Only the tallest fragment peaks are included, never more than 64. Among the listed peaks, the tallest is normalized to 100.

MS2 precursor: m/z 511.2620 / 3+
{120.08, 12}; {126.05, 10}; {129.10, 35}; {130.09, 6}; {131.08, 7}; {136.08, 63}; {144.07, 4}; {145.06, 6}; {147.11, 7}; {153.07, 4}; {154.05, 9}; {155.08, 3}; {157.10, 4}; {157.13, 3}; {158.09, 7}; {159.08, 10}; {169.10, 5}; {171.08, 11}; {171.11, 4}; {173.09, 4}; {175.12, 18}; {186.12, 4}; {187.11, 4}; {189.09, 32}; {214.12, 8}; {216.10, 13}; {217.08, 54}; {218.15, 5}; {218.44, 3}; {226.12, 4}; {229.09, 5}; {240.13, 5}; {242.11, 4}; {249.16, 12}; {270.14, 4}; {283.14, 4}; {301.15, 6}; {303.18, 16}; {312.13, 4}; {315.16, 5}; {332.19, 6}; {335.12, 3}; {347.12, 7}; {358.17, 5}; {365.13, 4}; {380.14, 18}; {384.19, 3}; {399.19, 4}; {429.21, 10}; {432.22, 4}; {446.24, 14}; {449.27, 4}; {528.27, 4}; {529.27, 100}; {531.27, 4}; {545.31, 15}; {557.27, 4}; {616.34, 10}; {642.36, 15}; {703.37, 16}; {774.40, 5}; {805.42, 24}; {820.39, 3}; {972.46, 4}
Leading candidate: GGVSGAIDTASAVNNAK
Confidence: 70%
Next best: GGVSGALDTASAVNNAK [25%]
The sequence fits with Ile and with Leu.
Interpreted peaks for the leading candidate: y1 147.11, y2 218.15, y3 332.19, y4 446.24, y5 545.31, y6 616.34, y7 703.37, y8 774.40, b3 214.12, b4 301.15, b5 358.17, b6 429.21, y1-H2O 129.10, y1-NH3 130.09, y3-NH3 315.16, y5-NH3 528.27, y10-H2O 972.46, b4-H2O 283.14, a3 186.12

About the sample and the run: The peptides come from proteins digested with trypsin. Source instrument: Q Exactive HF.